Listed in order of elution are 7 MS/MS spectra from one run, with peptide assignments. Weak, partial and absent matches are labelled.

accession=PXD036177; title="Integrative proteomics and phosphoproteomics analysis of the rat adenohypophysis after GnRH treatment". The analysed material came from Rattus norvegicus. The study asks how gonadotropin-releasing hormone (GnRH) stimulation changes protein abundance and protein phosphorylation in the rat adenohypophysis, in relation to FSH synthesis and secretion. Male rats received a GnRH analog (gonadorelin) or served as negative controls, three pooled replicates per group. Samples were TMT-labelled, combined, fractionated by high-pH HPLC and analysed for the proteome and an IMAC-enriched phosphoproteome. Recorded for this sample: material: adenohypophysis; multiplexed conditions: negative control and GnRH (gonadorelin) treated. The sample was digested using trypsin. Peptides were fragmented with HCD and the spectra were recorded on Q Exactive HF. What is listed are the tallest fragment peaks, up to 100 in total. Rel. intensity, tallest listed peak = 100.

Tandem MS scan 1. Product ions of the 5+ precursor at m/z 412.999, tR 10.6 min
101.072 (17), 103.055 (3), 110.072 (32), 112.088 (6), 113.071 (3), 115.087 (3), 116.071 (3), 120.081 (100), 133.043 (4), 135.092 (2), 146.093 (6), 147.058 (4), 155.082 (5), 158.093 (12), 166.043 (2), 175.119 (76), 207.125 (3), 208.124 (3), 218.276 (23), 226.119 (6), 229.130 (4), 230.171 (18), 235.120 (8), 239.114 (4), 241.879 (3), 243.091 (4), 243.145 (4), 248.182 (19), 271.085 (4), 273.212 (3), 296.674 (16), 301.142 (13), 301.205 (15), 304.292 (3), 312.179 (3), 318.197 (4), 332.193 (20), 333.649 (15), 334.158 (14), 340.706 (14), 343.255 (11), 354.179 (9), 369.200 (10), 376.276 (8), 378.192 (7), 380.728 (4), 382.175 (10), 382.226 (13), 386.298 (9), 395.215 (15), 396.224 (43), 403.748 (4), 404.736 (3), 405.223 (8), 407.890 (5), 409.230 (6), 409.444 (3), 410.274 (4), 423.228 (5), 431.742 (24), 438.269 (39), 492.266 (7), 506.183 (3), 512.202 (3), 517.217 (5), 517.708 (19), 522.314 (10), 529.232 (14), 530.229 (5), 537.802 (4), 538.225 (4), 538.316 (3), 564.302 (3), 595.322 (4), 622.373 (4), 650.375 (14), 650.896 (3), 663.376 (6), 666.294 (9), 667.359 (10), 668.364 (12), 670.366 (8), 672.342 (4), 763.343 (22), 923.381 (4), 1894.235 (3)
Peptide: (+229.16)-AHPGAQAFQC(+57.02)PHC(+57.02)GHR at M+1
Match confidence: 95%
Close rivals: none
Theoretical neutral mass: 2058.9580 Da
Protein match: Zinc finger protein 219 (Zfp219, A6KEF7)
Observed mass: 2059.959 Da (M+1 peak)
Order taken from the database: P3-G4, F8-Q9
What each peak is: 101.072 Q immonium; 110.072 H immonium; 112.088 R-17 immonium; 120.081 F immonium; 133.043 C(cam) immonium; 155.082 PG internal; 158.093 y1-17; 175.119 y1; 207.125 HP-28 internal; 226.119 PGA internal; 230.171 intact tag; 235.120 HP internal; 273.212 a1; 296.674 b4(2+); 301.205 b1; 312.179 y2; 332.193 b5(2+); 333.649 y5(2+); 354.179 PGAQ internal; 369.200 y3; 382.175 y6(2+); 396.224 b6(2+); 410.274 a2; 423.228 b7-17(2+); 431.742 b7(2+); 438.269 b2; 512.202 y4-17; 517.708 y8-17(2+); 529.232 y4; 663.376 b5; 666.294 y5; 763.343 y6; 923.381 y7

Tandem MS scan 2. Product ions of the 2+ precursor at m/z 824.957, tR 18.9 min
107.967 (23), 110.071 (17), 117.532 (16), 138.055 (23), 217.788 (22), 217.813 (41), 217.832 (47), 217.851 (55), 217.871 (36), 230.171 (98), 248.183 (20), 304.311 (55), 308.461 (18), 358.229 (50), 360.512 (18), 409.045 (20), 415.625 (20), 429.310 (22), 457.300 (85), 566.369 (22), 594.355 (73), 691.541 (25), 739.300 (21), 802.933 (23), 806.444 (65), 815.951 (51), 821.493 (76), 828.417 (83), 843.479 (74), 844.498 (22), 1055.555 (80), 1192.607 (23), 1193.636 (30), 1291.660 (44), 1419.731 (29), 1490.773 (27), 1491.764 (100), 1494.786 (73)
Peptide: (+229.16)-QVHPDTGISSK(+229.16) plus a sodium ion in place of a proton (+21.982 Da), site not determined
Match confidence: 40%
Close rivals: none
Observed mass: 1647.899 Da
What each peak is: 110.071 H immonium; 230.171 intact tag; 358.229 b1; 457.300 b2; 594.355 b3; 815.951 precursor-18(2+); 821.493 y6; 828.417 b5; 1055.555 y8; 1192.607 y9

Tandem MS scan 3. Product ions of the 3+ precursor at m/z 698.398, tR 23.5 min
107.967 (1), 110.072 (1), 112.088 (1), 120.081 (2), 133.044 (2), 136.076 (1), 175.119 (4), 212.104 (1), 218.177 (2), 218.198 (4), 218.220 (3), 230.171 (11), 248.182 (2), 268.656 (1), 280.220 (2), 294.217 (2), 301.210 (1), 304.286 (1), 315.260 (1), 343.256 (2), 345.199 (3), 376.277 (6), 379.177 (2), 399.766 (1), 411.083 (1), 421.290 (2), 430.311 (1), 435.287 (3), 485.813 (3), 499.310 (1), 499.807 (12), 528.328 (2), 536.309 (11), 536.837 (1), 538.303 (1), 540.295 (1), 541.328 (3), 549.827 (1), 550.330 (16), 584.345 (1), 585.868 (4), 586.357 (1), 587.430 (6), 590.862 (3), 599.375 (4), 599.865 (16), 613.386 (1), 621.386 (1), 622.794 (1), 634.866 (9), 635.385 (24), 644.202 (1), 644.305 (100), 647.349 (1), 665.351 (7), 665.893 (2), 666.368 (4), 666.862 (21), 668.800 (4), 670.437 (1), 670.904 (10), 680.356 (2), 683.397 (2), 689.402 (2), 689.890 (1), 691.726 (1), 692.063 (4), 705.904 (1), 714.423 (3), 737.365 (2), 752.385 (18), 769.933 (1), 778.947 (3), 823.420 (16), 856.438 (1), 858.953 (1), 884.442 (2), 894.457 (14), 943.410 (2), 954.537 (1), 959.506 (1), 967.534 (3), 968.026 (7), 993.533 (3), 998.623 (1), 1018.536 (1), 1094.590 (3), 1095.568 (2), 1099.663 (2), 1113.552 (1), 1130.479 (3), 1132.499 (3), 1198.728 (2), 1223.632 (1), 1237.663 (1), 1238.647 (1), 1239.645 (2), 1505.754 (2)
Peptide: (+229.16)-K(+229.16)PNAETVAASEC(+57.02)K(+229.16) at M+1
Match confidence: 99%
Close rivals: none
Theoretical neutral mass: 2091.1603 Da
Observed mass: 2092.172 Da (M+1 peak)
Order taken from the database: P2-N3
What each peak is: 133.044 C(cam) immonium; 212.104 PN internal; 230.171 intact tag; 268.656 y2(2+); 294.217 b1(2+); 376.277 y1; 399.766 b3(2+); 435.287 b4(2+); 499.807 b5(2+); 536.309 y2; 541.328 b6-18(2+); 550.330 b6(2+); 587.430 b1; 590.862 b7-18(2+); 599.865 b7(2+); 635.385 b8(2+); 647.349 y3-18; 665.351 y3; 670.904 b9(2+); 692.063 precursor-18(3+); 705.904 b10-17(2+); 714.423 b10(2+); 752.385 y4; 769.933 b11-18(2+); 778.947 b11(2+); 823.420 y5; 858.953 b12(2+); 894.457 y6; 993.533 y7; 998.623 b5; 1094.590 y8; 1099.663 b6; 1198.728 b7; 1223.632 y9; 1505.754 y12

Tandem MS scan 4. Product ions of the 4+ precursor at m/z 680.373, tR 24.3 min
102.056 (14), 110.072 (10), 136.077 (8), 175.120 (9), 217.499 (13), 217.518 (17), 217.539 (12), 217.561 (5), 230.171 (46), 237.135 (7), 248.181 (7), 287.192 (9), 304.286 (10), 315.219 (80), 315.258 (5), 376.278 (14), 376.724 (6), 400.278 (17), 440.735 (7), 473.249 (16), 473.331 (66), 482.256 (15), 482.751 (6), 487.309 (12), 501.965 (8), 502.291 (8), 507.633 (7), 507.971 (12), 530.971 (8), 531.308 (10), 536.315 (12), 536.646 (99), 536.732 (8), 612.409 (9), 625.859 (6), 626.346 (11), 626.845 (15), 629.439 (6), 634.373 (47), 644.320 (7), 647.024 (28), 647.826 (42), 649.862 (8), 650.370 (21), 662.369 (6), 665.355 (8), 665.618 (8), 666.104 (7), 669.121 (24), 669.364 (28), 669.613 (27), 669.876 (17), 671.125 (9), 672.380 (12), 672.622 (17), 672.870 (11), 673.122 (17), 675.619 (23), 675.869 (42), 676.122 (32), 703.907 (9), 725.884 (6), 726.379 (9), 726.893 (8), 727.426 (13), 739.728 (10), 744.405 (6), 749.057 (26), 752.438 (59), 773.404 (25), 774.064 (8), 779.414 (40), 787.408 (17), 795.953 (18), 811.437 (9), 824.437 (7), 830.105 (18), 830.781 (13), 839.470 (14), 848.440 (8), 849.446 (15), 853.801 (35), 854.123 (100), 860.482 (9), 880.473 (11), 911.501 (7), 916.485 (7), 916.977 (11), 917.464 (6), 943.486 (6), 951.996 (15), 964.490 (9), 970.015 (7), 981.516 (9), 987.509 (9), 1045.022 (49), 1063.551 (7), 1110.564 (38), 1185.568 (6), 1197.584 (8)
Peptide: (+229.16)-GLSYETTESPRPVGQAADRPK(+229.16) at M+1
Match confidence: 99%
Close rivals: none
Theoretical neutral mass: 2716.4550 Da
Protein match: Reticulon-1 (Rtn1, Q64548)
Observed mass: 2717.463 Da (M+1 peak)
Order taken from the database: P10-R11, P12-V13, G14-Q15
What each peak is: 102.056 E immonium; 136.077 Y immonium; 230.171 intact tag; 287.192 b1; 315.219 y3(2+); 376.278 y1; 400.278 b2; 473.331 y2; 487.309 b3; 507.633 y12(3+); 507.971 y12(3+) iso1; 536.315 y8(2+); 536.646 y13(3+); 612.409 y3-17; 625.859 y10-17(2+); 629.439 y3; 634.373 y10(2+); 647.024 y16(3+); 650.370 b4; 675.619 precursor-18(4+); 675.869 precursor-17(4+); 676.122 precursor-17(4+) iso1; 703.907 y11-17(2+); 725.884 b11(2+); 726.379 b11(2+) iso1; 727.426 y4-17; 744.405 y18(3+); 749.057 b19(3+); 752.438 y12-17(2+); 773.404 y19(3+); 779.414 b5; 795.953 y13-17(2+); 860.482 y14-17(2+); 880.473 b6; 916.485 b15(2+); 943.486 b16-17(2+); 951.996 b16(2+); 970.015 y16(2+); 981.516 b7; 987.509 b17(2+); 1045.022 b18(2+); 1110.564 b8; 1197.584 b9

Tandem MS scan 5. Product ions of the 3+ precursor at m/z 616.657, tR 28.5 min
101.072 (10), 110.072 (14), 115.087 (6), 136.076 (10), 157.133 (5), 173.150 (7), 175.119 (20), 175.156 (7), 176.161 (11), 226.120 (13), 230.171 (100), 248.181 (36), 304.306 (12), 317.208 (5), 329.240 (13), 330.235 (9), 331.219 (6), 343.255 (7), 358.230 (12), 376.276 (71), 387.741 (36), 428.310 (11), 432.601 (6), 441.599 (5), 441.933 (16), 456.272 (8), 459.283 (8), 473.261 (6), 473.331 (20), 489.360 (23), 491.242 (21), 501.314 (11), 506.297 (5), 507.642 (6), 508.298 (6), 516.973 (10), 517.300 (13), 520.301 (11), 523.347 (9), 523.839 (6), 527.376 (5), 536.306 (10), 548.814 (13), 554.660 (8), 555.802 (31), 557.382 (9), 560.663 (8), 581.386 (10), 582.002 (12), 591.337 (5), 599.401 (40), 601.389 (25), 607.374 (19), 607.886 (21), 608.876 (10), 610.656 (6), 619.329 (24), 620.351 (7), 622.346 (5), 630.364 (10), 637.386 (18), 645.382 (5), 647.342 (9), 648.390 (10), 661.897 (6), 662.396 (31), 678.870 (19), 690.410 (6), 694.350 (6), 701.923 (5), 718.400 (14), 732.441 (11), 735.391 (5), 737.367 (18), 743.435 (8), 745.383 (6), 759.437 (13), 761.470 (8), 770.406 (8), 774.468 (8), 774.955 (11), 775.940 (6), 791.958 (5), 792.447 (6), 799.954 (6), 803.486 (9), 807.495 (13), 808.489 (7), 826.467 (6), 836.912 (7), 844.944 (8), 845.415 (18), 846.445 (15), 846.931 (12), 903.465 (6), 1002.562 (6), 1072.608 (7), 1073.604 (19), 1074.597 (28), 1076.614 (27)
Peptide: (+229.16)-QTYDK(+229.16)FDANMR at M+1
Match confidence: 35%
Close rivals: none
Observed mass: 1846.949 Da (M+1 peak)
What each peak is: 101.072 Q immonium; 136.076 Y immonium; 175.119 y1; 230.171 intact tag; 330.235 a1; 358.230 b1; 459.283 b2; 491.242 y4; 555.802 y7(2+); 610.656 precursor-17(3+); 622.346 b3; 678.870 b7(2+); 737.367 b4; 745.383 y10(2+); 836.912 b10(2+); 1076.614 b5-18

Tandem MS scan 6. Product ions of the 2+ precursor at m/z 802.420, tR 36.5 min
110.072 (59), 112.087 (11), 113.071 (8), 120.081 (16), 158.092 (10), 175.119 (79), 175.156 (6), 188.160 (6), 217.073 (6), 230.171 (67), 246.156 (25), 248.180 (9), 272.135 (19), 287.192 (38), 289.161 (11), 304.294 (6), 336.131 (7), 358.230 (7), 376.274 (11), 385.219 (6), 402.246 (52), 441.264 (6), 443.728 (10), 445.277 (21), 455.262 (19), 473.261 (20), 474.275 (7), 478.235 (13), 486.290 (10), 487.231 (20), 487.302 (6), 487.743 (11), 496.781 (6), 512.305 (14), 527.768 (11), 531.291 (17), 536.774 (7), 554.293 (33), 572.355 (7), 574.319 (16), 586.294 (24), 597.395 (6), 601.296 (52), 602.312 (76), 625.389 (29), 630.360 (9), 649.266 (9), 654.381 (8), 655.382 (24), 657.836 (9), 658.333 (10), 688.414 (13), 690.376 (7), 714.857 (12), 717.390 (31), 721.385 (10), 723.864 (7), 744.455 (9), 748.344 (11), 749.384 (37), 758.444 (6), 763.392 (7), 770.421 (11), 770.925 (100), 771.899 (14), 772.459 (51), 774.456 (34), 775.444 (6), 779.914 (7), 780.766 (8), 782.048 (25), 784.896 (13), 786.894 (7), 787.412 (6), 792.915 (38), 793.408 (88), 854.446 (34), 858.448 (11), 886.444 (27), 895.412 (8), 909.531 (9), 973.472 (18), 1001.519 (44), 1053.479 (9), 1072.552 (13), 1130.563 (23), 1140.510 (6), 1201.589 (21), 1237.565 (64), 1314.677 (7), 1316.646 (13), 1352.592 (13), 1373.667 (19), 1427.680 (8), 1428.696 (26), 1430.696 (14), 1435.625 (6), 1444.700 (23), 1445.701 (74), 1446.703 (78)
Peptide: (+229.16)-GWEFHSVELNR at M+1
Match confidence: 99%
Close rivals: none
Theoretical neutral mass: 1601.8153 Da
Observed mass: 1602.825 Da (M+1 peak)
Order taken from the database: none
What each peak is: 110.072 H immonium; 112.087 R-17 immonium; 120.081 F immonium; 158.092 y1-17; 175.119 y1; 230.171 intact tag; 272.135 y2-17; 287.192 b1; 289.161 y2; 385.219 y3-17; 402.246 y3; 443.728 b5(2+); 445.277 a2; 455.262 b2-18; 478.235 b6-18(2+); 487.231 b6(2+); 527.768 b7-18(2+); 531.291 y4; 536.774 b7(2+); 574.319 a3; 601.296 b8(2+); 602.312 b3; 630.360 y5; 657.836 b9(2+); 658.333 b9(2+) iso1; 714.857 b10(2+); 717.390 y6; 721.385 a4; 749.384 b4; 792.915 precursor-18(2+); 793.408 precursor-17(2+); 854.446 y7; 858.448 a5; 886.444 b5; 973.472 b6; 1001.519 y8; 1072.552 b7; 1130.563 y9; 1201.589 b8; 1314.677 b9; 1316.646 y10; 1428.696 b10

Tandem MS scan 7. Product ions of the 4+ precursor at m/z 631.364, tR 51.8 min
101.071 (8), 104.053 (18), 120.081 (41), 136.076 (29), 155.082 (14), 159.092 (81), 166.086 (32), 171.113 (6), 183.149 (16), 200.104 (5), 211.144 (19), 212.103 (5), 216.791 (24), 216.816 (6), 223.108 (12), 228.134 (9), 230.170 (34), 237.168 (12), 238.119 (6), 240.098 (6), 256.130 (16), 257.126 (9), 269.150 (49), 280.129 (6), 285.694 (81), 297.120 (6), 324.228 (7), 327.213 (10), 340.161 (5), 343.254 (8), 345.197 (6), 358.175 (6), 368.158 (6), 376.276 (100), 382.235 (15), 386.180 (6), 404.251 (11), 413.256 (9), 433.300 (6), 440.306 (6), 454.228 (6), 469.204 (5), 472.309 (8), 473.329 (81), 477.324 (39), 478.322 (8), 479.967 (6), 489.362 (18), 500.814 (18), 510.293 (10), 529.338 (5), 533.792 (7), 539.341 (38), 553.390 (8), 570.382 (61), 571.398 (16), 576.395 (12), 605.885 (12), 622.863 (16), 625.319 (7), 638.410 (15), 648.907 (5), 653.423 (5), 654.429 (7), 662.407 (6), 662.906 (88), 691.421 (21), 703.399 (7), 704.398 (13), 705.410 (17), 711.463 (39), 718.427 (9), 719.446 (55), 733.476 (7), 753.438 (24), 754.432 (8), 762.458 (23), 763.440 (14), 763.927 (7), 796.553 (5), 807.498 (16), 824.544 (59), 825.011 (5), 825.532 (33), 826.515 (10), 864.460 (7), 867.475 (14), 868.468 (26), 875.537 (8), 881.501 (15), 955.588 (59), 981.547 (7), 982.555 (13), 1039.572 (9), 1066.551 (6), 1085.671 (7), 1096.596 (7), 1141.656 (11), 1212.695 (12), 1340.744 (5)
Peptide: (+229.16)-PLLTGLMWAQQGATPGTPPK(+229.16)
Match confidence: 99%
Close rivals: none
Theoretical neutral mass: 2521.4132 Da
Protein match: Mannosyl-oligosaccharide glucosidase (Mogs, O88941)
Observed mass: 2521.427 Da
Order taken from the database: P1-L2, T4-G5, Q11-T14, P15-T17
What each peak is: 101.071 Q immonium; 104.053 M immonium; 159.092 W immonium; 230.170 intact tag; 237.168 y2(2+); 238.119 TPG-18 internal; 256.130 TPG internal; 257.126 QGA internal; 285.694 y3(2+); 327.213 y4-18(2+); 358.175 QGAT internal; 376.276 y1; 386.180 WAQ internal; 404.251 y6-18(2+); 413.256 y6(2+); 440.306 b2; 473.329 y2; 553.390 b3; 570.382 y3; 653.423 y4-18; 711.463 b5; 796.553 a6; 807.498 y6-18; 824.544 b6; 955.588 b7; 1141.656 b8; 1212.695 b9; 1340.744 b10